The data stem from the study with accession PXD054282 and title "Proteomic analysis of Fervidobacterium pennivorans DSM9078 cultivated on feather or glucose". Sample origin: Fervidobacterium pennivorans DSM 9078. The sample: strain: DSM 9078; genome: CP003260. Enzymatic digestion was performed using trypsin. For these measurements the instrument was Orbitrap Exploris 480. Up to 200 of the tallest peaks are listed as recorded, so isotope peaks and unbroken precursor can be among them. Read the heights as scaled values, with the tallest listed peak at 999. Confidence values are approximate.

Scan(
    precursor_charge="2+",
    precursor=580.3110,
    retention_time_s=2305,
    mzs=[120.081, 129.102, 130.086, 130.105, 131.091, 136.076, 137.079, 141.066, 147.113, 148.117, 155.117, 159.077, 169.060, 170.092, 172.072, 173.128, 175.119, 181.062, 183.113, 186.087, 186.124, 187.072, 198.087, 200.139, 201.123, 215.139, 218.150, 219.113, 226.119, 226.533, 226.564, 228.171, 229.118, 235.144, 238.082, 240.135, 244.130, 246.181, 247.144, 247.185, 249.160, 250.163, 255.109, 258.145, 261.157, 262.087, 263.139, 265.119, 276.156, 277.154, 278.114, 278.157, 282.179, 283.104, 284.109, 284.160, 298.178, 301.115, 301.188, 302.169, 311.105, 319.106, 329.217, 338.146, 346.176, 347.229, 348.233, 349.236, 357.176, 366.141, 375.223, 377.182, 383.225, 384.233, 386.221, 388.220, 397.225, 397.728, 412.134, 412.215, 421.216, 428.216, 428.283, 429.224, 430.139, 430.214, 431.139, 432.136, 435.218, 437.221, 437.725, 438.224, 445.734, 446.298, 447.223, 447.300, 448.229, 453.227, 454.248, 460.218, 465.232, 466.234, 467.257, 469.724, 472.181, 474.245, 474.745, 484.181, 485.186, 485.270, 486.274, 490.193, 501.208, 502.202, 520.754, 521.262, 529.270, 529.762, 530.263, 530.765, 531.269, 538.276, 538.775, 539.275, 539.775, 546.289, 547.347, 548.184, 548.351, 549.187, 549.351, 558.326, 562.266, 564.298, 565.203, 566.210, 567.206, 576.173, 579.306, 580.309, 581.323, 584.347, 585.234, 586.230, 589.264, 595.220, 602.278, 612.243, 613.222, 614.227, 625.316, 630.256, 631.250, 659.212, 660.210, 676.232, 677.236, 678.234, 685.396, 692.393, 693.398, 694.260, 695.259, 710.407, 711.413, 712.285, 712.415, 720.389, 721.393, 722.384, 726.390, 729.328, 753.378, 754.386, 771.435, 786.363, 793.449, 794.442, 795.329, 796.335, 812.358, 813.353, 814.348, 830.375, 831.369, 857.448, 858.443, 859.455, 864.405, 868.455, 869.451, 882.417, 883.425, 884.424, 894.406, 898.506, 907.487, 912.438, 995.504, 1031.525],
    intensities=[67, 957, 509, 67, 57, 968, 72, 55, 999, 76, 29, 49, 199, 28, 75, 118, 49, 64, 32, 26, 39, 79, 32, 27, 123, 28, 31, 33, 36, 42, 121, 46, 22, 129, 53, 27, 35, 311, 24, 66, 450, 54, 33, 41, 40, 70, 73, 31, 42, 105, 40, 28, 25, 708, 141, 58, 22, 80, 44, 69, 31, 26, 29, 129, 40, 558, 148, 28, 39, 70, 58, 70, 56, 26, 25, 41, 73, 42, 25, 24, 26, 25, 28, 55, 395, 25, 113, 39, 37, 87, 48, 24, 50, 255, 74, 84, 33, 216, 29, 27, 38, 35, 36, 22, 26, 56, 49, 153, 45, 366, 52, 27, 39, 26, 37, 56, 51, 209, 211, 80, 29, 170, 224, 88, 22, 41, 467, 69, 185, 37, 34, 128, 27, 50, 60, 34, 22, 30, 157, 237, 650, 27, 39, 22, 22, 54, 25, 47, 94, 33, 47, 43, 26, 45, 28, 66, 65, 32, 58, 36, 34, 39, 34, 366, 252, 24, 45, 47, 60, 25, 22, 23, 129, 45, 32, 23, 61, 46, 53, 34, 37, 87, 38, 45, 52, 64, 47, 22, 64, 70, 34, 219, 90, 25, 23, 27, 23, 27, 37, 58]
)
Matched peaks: 120.081: immonium F; 129.102: y1-H2O+; 130.086: y1-NH3+; 130.105: y1-H2O+ isotope; 131.091: y1-NH3+ isotope; 136.076: immonium Y; 137.079: immonium Y isotope; 147.113: y1+; 148.117: y1+ isotope; 244.130: y2-NH3+; 261.157: y2+; 298.178: int. PSL; 558.326: y5+; 580.309: p++; 721.393: y6+; 868.455: y7+; 869.451: y7+ isotope; 995.504: b8-H2O+; 1031.525: y8+
Assignment: KYFYPSLNK
Match confidence: 98%
Also possible: none found
Mods: none | Precursor error: +0.1 ppm | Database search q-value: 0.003 | Source protein: PLP-dependent enzyme possibly involved in cell wall biogenesis (Ferpe_1104, H9UCG5) | Position in protein: 307-315 | Organism: Fervidobacterium pennivorans
Probably mixed in: EGNM(+15.99)YTVTVK (2+), giving 187.072: b2+; 246.181: y2+; 301.115: b3+; 347.229: y3+; 446.298: y4+; 547.347: y5+; 710.407: y6+; 857.448: y7+